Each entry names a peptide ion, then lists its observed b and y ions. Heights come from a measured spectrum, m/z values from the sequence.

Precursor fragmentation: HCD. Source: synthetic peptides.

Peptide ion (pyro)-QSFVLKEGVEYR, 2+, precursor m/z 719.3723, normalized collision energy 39
175.12 46 [y1]
199.07 2 [b2]
338.18 100 [y2]
346.14 31 [b3]
440.73 16 [y7 2+]
445.21 34 [b4]
467.22 12 [y3]
497.27 4 [y8 2+]
558.29 2 [b5]
566.29 6 [y4]
623.31 90 [y5]
752.36 97 [y6]
815.43 3 [b7]
872.45 2 [b8]
880.45 88 [y7]
993.54 64 [y8]
1092.60 8 [y9]

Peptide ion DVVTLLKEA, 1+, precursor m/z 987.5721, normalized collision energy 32
215.10 49 [b2]
314.17 39 [b3]
347.19 66 [y3]
415.22 100 [b4]
460.28 19 [y4]
528.30 49 [b5]
641.39 22 [b6]
898.52 48 [b8]

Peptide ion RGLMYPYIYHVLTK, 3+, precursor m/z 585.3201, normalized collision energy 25
147.11 20 [y1]
248.16 8 [y2]
311.16 3 [b5 2+]
359.69 41 [b6 2+]
361.24 3 [y3]
380.72 17 [y6 2+]
437.26 13 [y7 2+]
441.22 8 [b7 2+]
458.25 32 [b4]
460.31 11 [y4]
497.76 4 [b8 2+]
567.32 45 [y9 2+]
579.29 15 [b9 2+]
597.37 34 [y5]
621.32 100 [b5]
647.82 30 [b10 2+]
697.36 22 [b11 2+]
753.90 14 [b12 2+]
760.44 71 [y6]
804.42 8 [b13 2+]
873.52 42 [y7]
881.43 56 [b7]
994.52 16 [b8]
1036.58 17 [y8]
1133.64 14 [y9]
1157.58 7 [b9]

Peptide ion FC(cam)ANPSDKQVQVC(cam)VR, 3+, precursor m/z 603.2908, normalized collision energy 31
175.12 10 [y1]
274.19 3 [y2]
308.11 31 [b2]
379.14 9 [b3]
434.22 18 [y3]
493.19 7 [b4]
508.79 6 [y8 2+]
524.73 2 [b9 2+]
533.29 20 [y4]
566.30 5 [y9 2+]
609.82 8 [y10 2+]
638.29 1 [b11 2+]
658.34 100 [y11 2+]
661.35 39 [y5]
715.36 25 [y12 2+]
750.88 49 [y13 2+]
760.41 24 [y6]
830.90 18 [y14 2+]
888.47 20 [y7]
920.39 3 [b8]
1016.57 5 [y8]
1048.45 3 [b9]
1131.59 4 [y9]
1218.63 3 [y10]
1315.68 3 [y11]

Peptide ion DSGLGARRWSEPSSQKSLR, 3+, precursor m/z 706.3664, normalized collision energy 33
175.12 80 [y1]
451.76 40 [y8 2+]
608.30 100 [b11 2+]
902.51 100 [y8]

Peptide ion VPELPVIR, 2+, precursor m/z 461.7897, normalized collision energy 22
197.13 5 [b2]
242.67 1 [y4 2+]
326.17 3 [b3]
412.26 100 [y7 2+]
439.26 4 [b4]
484.32 13 [y4]
597.41 5 [y5]
726.45 11 [y6]
823.50 5 [y7]

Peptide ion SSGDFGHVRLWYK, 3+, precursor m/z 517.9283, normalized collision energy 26
147.11 2 [y1]
175.07 16 [b2]
310.18 3 [y2]
347.12 2 [b4]
496.26 1 [y3]
501.29 2 [y7 2+]
529.80 9 [y8 2+]
603.33 24 [y9 2+]
660.85 12 [y10 2+]
689.36 100 [y11 2+]
703.34 2 [b12 2+]
732.87 31 [y12 2+]

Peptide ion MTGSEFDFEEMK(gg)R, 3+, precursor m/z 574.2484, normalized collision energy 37
175.12 43 [y1]
233.10 20 [b2]
290.12 1 [b3]
377.15 4 [b4]
417.26 28 [y2]
506.19 7 [b5]
548.30 62 [y3]
677.34 100 [y4]
768.29 8 [b7]
806.38 80 [y5]
953.45 59 [y6]
1068.48 54 [y7]
1215.55 24 [y8]
1344.59 4 [y9]
1431.62 2 [y10]

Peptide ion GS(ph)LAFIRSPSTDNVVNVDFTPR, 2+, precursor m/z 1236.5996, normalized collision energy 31
175.12 6 [y1]
272.17 12 [y2]
373.22 6 [y3]
520.29 100 [y4]
635.31 10 [y5]
734.38 3 [y6]
848.43 6 [y7]
902.45 13 [y16 2+]
947.49 5 [y8]
958.99 13 [y17 2+]
1032.53 15 [y18 2+]
1068.05 12 [y19 2+]
1124.59 42 [y20 2+]
1160.61 61 [y10]
1275.63 4 [y11]
1560.77 13 [y14]
1647.80 5 [y15]

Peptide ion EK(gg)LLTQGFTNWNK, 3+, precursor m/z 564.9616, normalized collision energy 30
147.11 16 [y1]
243.14 4 [b3 2+]
261.16 29 [y2]
299.68 2 [b4 2+]
331.67 7 [y5 2+]
350.21 3 [b5 2+]
372.19 15 [b2]
442.75 3 [b7 2+]
447.24 28 [y3]
485.27 14 [b3]
497.74 2 [y8 2+]
548.26 3 [y9 2+]
561.28 36 [y4]
598.36 23 [b4]
662.33 92 [y5]
699.40 15 [b5]
809.39 29 [y6]
827.46 6 [b6]
866.42 100 [y7]
884.48 16 [b7]
994.47 7 [y8]
1095.52 2 [y9]

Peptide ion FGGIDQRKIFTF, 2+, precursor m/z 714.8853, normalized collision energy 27
166.09 27 [y1]
205.10 13 [b2]
262.12 32 [b3]
267.13 47 [y2]
375.20 10 [b4]
414.20 21 [y3]
451.75 8 [b8 2+]
490.23 21 [b5]
508.29 48 [b9 2+]
581.82 100 [b10 2+]
612.84 32 [y10 2+]
632.35 85 [b11 2+]
641.35 74 [y11 2+]
902.48 26 [b8]
939.54 39 [y7]
1015.57 65 [b9]
1054.57 26 [y8]
1162.64 31 [b10]

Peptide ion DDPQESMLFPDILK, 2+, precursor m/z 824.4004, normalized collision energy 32
147.11 12 [y1]
231.06 4 [b2]
260.20 18 [y2]
328.11 6 [b3]
373.28 14 [y3]
456.17 9 [b4]
488.31 4 [y4]
585.22 9 [b5]
585.36 100 [y5]
672.25 5 [b6]
709.37 36 [y12 2+]
732.43 53 [y6]
803.29 5 [b7]
845.51 30 [y7]
916.37 5 [b8]
976.55 22 [y8]
1063.59 53 [y9]
1192.63 41 [y10]
1320.69 8 [y11]
1417.74 3 [y12]